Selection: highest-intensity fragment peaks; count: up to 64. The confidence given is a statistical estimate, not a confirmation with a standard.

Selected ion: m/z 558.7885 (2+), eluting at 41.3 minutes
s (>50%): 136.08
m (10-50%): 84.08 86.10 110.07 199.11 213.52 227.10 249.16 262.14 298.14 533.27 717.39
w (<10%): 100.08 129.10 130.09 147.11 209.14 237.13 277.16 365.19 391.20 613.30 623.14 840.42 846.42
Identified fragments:
147.11: y1 +K
262.14: y2 +D
613.30: y5 +HVD
840.42: y7 +NI
277.16: b2 +YI
391.20: b3 +N
129.10: y1-H2O
130.09: y1-NH3
298.14: y5-H2O^2+
249.16: a2
209.14: internal HV-CO
237.13: internal HV
365.19: internal NIH
84.08: imm(K-NH3)
86.10: imm(L/I)
110.07: imm(H)
136.08: imm(Y)
Call: YINIHVDDK [0.99]
Modifications: none
Matched intensity: 71%
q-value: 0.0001
Precursor neutral mass: 1115.562 Da
Order not fixed by the main ion series: Y1-I2, H5-D7

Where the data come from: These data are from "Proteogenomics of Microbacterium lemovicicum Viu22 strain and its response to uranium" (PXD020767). The biological material was derived from Microbacterium sp. LEw-1055. Recorded for this sample: strain: Viu22. Protein digestion was performed with trypsin. Acquired on Q Exactive HF.